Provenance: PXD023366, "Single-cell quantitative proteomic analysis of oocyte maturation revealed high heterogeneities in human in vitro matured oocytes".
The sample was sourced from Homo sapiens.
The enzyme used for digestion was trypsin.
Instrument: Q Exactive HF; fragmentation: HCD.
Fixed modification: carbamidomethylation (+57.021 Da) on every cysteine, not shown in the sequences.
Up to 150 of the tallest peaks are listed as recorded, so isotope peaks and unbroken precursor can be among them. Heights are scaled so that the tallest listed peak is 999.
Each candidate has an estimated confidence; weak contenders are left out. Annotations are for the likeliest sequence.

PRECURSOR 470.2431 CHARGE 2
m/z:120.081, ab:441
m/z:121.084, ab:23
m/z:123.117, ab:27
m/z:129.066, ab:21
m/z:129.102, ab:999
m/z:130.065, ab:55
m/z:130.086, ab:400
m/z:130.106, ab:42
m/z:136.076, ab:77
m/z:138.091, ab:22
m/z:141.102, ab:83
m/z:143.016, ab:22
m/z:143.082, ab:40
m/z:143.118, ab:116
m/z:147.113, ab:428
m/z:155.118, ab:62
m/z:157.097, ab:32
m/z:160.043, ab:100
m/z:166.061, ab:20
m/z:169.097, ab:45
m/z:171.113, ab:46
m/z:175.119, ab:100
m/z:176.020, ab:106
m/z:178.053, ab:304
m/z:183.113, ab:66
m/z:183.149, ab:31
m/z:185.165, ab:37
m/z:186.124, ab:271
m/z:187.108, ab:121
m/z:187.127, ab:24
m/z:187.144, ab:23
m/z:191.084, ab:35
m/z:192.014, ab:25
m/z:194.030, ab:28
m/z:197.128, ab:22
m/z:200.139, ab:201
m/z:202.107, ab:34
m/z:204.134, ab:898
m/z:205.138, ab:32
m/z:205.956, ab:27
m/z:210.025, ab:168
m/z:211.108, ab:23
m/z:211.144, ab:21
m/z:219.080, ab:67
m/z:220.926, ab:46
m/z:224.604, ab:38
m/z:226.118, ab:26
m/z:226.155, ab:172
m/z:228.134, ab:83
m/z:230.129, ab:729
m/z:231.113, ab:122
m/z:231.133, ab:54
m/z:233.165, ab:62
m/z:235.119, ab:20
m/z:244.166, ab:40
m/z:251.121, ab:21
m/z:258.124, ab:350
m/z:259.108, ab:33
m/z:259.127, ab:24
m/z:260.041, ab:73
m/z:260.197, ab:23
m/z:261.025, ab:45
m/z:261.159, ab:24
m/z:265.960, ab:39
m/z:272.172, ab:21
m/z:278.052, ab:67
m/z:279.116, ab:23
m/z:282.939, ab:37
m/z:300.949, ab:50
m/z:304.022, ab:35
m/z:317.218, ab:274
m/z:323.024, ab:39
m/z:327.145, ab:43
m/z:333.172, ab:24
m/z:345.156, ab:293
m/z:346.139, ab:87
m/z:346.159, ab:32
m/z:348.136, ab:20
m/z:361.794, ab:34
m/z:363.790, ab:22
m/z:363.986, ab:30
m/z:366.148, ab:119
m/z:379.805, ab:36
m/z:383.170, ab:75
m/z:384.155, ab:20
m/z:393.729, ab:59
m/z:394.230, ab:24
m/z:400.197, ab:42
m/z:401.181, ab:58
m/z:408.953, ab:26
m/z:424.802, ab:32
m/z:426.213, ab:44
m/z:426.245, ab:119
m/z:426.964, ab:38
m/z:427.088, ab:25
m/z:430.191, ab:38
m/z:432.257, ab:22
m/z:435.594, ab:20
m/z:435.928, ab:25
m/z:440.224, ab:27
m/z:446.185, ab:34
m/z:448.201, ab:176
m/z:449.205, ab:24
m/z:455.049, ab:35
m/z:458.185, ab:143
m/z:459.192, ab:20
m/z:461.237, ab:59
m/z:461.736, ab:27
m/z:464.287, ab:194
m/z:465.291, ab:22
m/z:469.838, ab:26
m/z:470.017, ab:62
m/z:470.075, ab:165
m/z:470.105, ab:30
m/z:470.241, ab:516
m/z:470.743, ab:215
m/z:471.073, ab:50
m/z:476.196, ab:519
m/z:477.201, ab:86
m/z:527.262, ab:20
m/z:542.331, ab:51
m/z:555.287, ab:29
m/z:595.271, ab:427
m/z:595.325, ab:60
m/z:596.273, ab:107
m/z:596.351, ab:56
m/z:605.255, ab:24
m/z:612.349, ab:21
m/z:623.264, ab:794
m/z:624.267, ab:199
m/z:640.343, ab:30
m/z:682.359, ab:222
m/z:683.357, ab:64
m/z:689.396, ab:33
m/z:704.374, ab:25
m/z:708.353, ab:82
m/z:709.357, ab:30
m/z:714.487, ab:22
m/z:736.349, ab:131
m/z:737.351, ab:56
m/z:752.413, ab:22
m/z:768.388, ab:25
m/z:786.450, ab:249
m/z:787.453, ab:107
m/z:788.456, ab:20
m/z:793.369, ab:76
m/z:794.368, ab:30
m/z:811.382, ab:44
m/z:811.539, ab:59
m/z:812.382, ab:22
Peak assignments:
120.081 Imm-F
121.084 Imm-F isotope
129.102 y1-H2O
130.086 y1-NH3
130.106 y1-H2O isotope
143.118 LG-CO internal
147.113 y1
171.113 LG internal
186.124 y2-H2O
187.108 y2-NH3
187.127 y2-H2O isotope
204.134 y2
205.138 y2 isotope
233.165 FL-CO internal
251.121 MF-CO internal
258.124 b2-H2O
259.108 b2-NH3
259.127 b2-H2O isotope
261.159 FL internal
279.116 MF internal
317.218 y3
327.145 b3-H2O
345.156 b3
346.159 b3 isotope
348.136 FS[-18.0106]M internal
448.201 a4
449.205 a4 isotope
458.185 b4-H2O
459.192 b4-H2O isotope
461.237 p-H2O++
461.736 p-H2O++ isotope
464.287 y4
465.291 y4 isotope
470.241 p++
470.743 p++ isotope
476.196 b4
477.201 b4 isotope
595.271 a5
595.325 y5
596.273 a5 isotope
605.255 b5-H2O
623.264 b5
624.267 b5 isotope
708.353 a6
709.357 a6 isotope
736.349 b6
737.351 b6 isotope
793.369 b7
794.368 b7 isotope
Best match: QFS[-18.0106]MFLGK
Estimated confidence: tentative
Could also be: none in contention
Neutral mass: 938.472 Da